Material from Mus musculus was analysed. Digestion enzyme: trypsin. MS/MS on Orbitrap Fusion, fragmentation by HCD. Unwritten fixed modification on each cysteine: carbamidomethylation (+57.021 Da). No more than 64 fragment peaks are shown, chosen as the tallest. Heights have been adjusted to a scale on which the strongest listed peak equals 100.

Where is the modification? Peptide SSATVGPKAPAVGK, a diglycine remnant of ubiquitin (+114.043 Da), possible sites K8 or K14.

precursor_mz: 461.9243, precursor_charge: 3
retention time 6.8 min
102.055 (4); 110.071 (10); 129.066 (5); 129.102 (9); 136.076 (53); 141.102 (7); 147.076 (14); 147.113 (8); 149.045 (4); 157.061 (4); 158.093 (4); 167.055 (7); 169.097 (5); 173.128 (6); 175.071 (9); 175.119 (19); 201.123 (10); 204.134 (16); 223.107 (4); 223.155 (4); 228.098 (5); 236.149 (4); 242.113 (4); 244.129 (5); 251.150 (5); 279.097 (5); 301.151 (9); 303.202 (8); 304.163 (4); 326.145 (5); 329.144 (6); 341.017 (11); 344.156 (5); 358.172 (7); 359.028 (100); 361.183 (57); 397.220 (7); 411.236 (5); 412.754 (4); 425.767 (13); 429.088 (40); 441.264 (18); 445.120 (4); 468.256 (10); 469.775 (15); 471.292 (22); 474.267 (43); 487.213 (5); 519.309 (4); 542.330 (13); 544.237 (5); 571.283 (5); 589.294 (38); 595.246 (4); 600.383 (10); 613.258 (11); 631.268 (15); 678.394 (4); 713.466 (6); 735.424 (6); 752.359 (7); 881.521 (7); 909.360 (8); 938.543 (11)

Modification at K8 explains y2 at 204.134, y5 at 471.292 and y6 at 542.330; modification at K14 does not. The residue carrying it is K8: SSATVGPK[GG]APAVGK.

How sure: 0.99
Peak labels: y1 at 147.11; y2 at 204.13; y3 at 303.20; y5 at 471.29; y5(2+) at 236.15; y6 at 542.33; y8 at 881.52; y8(2+) at 441.26; y9 at 938.54; y9(2+) at 469.78; y10(2+) at 519.31; b2 at 175.07; y1-H2O at 129.10; b2-H2O at 157.06; b3-H2O at 228.10; b4-H2O at 329.14; a2 at 147.08; int GPK[GG] at 397.22; int PK[GG]A at 411.24; int GPK[GG]A at 468.26; int PK[GG]APAV at 678.39